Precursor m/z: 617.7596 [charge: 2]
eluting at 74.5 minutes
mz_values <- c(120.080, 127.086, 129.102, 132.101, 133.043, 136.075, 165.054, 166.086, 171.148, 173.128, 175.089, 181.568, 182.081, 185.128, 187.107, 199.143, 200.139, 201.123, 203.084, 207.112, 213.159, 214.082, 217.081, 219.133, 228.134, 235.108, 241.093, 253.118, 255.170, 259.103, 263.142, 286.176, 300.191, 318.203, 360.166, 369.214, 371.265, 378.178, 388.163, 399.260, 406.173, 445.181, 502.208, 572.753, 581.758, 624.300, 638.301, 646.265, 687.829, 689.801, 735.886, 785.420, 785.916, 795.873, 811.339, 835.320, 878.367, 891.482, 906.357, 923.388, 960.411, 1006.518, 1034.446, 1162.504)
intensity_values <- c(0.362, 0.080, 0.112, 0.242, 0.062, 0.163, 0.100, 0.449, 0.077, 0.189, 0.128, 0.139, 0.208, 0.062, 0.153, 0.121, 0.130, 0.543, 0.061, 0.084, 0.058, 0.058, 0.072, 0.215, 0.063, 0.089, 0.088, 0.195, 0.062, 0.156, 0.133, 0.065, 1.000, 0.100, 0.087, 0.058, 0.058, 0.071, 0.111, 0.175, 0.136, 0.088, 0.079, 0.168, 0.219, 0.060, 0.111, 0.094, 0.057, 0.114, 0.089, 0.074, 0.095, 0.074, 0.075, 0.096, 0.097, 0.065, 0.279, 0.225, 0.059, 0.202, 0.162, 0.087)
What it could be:
  GGGSFGGGSFGGGSF 90%
Elemental formula: C54H71N15O19 | Precursor error: -0.3 ppm | Matched intensity: 22% | Bonds covered: 5 of 14 | Organism: Homo sapiens | Precursor neutral mass: 1233.505 Da | Order taken from the database: G1-S4, G6-F10
Fragment matches: 120.08 F immonium, 166.09 y1, 235.11 y2-H2O, 241.09 b4-H2O, 253.12 y2, 259.10 b4, 378.18 a5, 388.16 b5-H2O, 406.17 b5, 445.18 b6-H2O, 502.21 b7-H2O, 646.27 b9-H2O, 811.34 b10

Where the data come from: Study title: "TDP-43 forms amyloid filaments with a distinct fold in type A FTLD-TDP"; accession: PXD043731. The sample material stems from Homo sapiens. The proteins were cleaved with chymotrypsin. MS/MS on Orbitrap Eclipse, fragmentation by HCD.